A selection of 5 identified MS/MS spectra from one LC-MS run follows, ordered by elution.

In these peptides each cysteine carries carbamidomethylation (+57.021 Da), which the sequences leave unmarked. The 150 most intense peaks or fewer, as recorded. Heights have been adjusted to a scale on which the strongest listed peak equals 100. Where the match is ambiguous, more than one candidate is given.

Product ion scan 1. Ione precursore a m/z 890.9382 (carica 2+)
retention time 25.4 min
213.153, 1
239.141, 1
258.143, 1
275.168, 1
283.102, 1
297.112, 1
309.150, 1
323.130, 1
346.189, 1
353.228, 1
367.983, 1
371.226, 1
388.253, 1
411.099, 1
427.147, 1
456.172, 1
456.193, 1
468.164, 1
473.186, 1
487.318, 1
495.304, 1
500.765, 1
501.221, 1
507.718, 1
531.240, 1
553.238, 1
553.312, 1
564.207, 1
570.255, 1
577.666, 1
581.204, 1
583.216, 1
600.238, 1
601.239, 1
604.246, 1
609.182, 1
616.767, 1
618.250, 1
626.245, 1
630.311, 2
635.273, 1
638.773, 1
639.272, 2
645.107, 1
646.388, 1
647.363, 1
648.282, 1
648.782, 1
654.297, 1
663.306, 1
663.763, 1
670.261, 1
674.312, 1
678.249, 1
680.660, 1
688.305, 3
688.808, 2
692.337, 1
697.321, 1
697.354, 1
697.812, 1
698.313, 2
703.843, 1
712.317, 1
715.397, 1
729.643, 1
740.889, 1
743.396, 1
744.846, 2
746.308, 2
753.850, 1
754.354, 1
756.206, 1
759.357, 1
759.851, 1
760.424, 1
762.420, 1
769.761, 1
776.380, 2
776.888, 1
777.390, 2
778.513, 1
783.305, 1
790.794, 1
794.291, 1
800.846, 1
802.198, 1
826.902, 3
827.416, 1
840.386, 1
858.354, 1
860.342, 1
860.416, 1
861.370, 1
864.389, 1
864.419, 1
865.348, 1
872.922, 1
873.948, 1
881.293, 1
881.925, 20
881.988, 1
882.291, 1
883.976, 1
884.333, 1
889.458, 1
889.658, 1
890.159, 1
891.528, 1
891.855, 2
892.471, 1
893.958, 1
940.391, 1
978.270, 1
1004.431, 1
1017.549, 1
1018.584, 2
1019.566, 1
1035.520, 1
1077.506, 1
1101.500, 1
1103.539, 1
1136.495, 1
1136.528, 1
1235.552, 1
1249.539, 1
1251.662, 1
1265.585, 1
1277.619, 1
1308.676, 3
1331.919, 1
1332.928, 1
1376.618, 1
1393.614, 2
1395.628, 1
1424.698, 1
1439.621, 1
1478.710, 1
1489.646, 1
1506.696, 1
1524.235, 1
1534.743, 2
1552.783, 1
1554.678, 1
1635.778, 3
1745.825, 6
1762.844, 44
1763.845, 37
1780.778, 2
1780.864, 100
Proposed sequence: QTQDGSFKEDSAVIQK (0.90)
Chemical formula: C75H121N21O29 | Calculated mass: 1779.8639 Da | Precursor error: -1.2 ppm | Neutral mass: 1779.862 Da
Interpreted peaks: 258.143 = y2-NH3; 275.168 = y2; 371.226 = y3-NH3; 388.253 = y3; 456.172 = b4-NH3; 487.318 = y4; 500.765 = y9-NH3^2; 638.773 = b12-H2O^2; 688.305 = b13-H2O^2; 688.808 = b13-H2O^2 iso1; 703.843 = y13-NH3^2; 743.396 = y7-NH3; 744.846 = b14-H2O^2; 746.308 = b7-H2O; 753.850 = b14^2; 754.354 = b14^2 iso1; 776.380 = y14^2; 776.888 = y14^2 iso1; 826.902 = y15^2; 881.925 = parent-H2O^2; 1004.431 = b9-NH3; 1017.549 = y9; 1308.676 = y12; 1393.614 = b13; 1478.710 = a14; 1506.696 = b14; 1635.778 = y15-NH3; 1780.864 = parent

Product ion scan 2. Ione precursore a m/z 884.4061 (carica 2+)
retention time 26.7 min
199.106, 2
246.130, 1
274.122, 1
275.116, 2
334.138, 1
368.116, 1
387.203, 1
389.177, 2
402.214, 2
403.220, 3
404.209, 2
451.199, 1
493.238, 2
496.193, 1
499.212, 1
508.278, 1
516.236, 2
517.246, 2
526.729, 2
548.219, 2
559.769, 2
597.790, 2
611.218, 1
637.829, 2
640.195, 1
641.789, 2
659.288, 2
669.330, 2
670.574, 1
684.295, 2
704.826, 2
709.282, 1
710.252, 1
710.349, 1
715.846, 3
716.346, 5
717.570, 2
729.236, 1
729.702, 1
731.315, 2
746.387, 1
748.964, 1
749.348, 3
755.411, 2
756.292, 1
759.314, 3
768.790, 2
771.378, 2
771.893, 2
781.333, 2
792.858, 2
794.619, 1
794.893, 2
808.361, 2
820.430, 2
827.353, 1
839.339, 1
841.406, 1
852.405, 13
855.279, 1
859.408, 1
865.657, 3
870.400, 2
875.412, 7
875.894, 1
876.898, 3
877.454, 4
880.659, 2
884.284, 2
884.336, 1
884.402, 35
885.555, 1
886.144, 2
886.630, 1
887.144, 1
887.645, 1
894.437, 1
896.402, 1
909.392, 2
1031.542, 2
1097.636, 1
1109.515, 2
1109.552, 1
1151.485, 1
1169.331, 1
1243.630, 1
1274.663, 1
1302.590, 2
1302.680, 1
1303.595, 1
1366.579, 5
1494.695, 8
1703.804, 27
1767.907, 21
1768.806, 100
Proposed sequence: CLKPCTVTVEEM(ox)ER (0.90)
Chemical formula: C71H122N20O26S3 | Calculated mass: 1766.8001 Da | Precursor error: -1.4 ppm | Neutral mass: 1766.798 Da
Interpreted peaks: 246.130 = a2; 274.122 = b2; 402.214 = b3; 451.199 = y3; 659.288 = b5; 709.282 = y5; 808.361 = y6; 841.406 = b7-H2O; 852.405 = parent-CH4SO^2; 859.408 = b7; 875.412 = parent-H2O^2; 875.894 = parent-NH3^2; 884.402 = parent^2; 909.392 = y7; 1109.515 = y9; 1366.579 = y11; 1494.695 = y12

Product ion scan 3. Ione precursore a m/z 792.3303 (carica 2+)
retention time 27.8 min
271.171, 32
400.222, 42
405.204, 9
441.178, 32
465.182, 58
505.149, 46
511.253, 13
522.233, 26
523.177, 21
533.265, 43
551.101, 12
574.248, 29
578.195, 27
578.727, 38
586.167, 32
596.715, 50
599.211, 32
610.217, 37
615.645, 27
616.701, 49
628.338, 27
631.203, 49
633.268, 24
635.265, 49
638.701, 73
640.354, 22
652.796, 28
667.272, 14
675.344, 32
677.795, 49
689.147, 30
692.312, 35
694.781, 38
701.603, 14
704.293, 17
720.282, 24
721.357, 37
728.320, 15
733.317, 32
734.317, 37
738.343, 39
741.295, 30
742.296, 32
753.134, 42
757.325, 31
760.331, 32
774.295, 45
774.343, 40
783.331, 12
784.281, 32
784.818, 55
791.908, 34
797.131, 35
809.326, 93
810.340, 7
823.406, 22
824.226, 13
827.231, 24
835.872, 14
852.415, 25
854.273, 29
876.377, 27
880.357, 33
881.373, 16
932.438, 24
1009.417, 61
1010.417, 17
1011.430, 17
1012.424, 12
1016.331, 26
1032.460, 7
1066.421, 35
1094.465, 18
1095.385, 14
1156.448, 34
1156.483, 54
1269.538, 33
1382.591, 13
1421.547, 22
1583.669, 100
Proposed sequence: ENALM(ox)EAQEM(ox)EEK (0.99)
Chemical formula: C62H102N16O28S2 | Calculated mass: 1582.6491 Da | Precursor error: -1.9 ppm | Neutral mass: 1582.646 Da
Interpreted peaks: 405.204 = y3; 511.253 = b5-CH4SO; 578.727 = y9^2; 635.265 = y10^2; 704.293 = b6; 757.325 = b7-H2O; 760.331 = parent-CH4SO^2; 783.331 = parent-H2O^2; 809.326 = y6; 880.357 = y7; 1009.417 = y8; 1010.417 = y8 iso1; 1156.448 = y9; 1269.538 = y10

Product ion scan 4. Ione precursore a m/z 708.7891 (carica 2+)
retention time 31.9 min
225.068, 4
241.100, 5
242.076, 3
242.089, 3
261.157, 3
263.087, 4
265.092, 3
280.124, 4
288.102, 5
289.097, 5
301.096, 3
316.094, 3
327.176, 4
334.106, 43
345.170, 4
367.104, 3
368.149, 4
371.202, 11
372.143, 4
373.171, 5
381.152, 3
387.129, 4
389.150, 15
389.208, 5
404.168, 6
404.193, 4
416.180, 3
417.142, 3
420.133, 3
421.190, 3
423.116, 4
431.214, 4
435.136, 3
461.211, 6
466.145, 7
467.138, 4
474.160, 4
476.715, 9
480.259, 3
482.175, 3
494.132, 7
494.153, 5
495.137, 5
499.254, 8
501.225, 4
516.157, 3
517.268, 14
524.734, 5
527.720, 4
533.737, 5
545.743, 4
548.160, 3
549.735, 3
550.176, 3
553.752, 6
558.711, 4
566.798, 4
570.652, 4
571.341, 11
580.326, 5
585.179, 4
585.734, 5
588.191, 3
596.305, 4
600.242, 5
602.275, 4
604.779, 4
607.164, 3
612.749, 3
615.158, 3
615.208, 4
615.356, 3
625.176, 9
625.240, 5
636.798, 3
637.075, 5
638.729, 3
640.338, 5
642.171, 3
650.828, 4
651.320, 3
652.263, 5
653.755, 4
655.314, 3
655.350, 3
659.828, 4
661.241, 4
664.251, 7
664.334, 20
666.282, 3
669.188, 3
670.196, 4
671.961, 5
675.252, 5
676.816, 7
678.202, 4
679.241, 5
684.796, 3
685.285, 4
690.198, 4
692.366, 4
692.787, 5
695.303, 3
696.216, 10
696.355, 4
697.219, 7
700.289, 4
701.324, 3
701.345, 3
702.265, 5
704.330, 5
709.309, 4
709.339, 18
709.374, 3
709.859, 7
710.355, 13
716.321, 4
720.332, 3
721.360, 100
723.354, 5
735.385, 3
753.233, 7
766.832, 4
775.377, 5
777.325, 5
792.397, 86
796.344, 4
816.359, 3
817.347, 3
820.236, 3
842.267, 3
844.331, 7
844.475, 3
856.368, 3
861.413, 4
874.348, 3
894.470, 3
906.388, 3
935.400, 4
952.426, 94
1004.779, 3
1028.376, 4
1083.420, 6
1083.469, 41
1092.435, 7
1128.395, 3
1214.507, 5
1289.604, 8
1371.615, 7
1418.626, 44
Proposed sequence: SDMMCAGFQQGGK (0.99)
Chemical formula: C56H89N17O20S3 | Calculated mass: 1415.5632 Da | Precursor error: +0.3 ppm | Neutral mass: 1415.564 Da
Interpreted peaks: 261.157 = y3; 263.087 = int. MM; 289.097 = int. CAG; 316.094 = b3-H2O; 334.106 = b3; 371.202 = y4-H2O; 389.208 = y4; 404.193 = int. FQQ; 420.133 = int. MCAG; 423.116 = int. MMC; 461.211 = int. GFQQ; 476.715 = y9^2; 494.153 = int. MMCA; 517.268 = y5; 607.164 = b5-H2O; 625.176 = b5; 664.334 = y6; 678.202 = b6-H2O; 696.216 = b6; 697.219 = b6 iso1; 704.330 = y7-NH3; 721.360 = y7; 753.233 = b7; 775.377 = y8-NH3; 792.397 = y8; 935.400 = y9-NH3; 952.426 = y9; 1083.469 = y10; 1214.507 = y11

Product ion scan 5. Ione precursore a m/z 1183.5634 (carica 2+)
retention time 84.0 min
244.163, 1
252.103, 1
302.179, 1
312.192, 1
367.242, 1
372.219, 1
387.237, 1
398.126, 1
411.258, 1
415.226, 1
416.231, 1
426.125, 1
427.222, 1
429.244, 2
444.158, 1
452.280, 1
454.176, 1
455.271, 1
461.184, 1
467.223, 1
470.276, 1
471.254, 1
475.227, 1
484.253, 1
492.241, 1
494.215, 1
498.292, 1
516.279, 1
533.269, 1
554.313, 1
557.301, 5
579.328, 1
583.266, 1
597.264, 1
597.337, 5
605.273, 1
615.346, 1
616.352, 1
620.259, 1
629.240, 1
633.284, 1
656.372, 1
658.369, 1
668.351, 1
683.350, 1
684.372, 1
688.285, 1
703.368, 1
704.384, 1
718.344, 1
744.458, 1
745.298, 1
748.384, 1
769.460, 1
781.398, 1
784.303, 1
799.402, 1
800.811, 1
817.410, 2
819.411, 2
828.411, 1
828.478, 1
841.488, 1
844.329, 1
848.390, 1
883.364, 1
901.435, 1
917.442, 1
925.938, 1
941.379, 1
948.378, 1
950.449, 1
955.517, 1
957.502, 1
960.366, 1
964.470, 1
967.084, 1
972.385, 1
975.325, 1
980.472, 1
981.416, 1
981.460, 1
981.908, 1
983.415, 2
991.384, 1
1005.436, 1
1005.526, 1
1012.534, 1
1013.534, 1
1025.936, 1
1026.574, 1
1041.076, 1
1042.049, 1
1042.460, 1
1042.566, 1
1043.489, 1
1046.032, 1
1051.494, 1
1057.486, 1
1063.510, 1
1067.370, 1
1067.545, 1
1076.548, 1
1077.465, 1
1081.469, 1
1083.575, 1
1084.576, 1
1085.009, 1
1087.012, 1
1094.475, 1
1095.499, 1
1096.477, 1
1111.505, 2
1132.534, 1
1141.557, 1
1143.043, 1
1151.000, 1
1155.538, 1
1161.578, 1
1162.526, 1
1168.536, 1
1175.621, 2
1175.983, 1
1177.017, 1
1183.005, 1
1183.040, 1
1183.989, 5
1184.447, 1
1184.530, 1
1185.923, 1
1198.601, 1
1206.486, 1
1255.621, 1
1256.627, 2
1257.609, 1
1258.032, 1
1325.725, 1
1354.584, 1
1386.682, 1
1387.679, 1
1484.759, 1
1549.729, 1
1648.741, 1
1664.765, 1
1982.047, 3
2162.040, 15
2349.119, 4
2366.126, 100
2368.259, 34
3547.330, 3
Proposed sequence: GFPLTVSDYMGDAGDALVQGQPK (0.90)
Chemical formula: C104H160N26O35S | Calculated mass: 2365.1260 Da | Precursor error: -5.8 ppm | Neutral mass: 2365.112 Da
Interpreted peaks: 244.163 = y2; 372.219 = y3; 387.237 = a4; 415.226 = b4; 416.231 = b4 iso1; 429.244 = y4; 516.279 = b5; 557.301 = y5; 597.337 = b6-H2O; 615.346 = b6; 616.352 = b6 iso1; 656.372 = y6; 684.372 = b7-H2O; 769.460 = y7; 799.402 = b8-H2O; 817.410 = b8; 925.938 = y18^2; 955.517 = y9; 980.472 = b9; 1012.534 = y10; 1013.534 = y10 iso1; 1083.575 = y11; 1084.576 = y11 iso1; 1111.505 = b10; 1168.536 = b11; 1198.601 = y12; 1255.621 = y13; 1354.584 = b13; 1386.682 = y14; 1387.679 = y14 iso1; 1549.729 = y15; 1664.765 = y16; 2162.040 = y21; 2366.126 = parent

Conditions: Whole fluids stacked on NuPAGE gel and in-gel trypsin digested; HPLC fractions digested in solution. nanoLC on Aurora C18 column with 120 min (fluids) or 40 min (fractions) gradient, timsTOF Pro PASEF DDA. Cleavage enzyme: trypsin. Instrument of acquisition: timsTOF Pro.